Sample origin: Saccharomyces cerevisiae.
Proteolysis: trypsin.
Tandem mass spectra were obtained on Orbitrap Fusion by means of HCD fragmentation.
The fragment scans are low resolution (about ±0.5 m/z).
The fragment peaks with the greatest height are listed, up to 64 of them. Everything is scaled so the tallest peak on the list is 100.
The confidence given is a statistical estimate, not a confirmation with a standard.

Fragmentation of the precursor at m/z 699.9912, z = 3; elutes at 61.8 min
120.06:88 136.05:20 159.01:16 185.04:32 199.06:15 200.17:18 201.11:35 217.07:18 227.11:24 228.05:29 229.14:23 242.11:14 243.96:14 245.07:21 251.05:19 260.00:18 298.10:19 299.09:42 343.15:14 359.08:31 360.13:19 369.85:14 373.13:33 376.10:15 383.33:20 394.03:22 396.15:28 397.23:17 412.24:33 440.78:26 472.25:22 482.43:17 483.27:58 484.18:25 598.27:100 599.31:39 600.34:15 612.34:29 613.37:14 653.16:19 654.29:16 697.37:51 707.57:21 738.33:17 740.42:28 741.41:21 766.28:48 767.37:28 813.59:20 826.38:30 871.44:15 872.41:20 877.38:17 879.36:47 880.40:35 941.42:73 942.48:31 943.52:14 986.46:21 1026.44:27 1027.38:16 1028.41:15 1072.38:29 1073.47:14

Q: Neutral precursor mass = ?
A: Taking the proton mass 1.00728 off the m/z and then multiplying by 3 gives 2096.952 Da.

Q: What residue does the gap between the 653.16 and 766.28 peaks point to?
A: Gap of 113.12 observed, consistent with residue mass 113.08 for leucine or isoleucine (L/I).

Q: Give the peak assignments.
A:
185.04,y1
242.11,y2
299.09,y3
412.24,y4
483.27,y5
598.27,y6
697.37,y7
826.38,y8
941.42,y9
1072.38,y10
396.15,b3
653.16,b5
766.28,b6
879.36,b7
1026.44,b8
738.33,a6
120.06,Imm-F
484.18,y5 M+1
599.31,y6 M+1
767.37,b6 M+1
942.48,y9 M+1
1027.38,b8 M+1
1073.47,y10 M+1

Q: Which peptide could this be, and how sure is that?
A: EHEPC[+57.0215]IIFMDEVDAIGGR[+10.0083] (confidence 99%)

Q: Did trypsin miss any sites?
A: Zero missed sites.

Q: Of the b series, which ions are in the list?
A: b3, b5, b6, b7 and b8.

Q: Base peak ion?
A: The m/z 598.27 peak is y6, meaning the last 6 residues (DAIGGR), charge 1+.

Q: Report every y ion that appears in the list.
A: y1, y2, y3, y4, y5, y6, y7, y8, y9 and y10.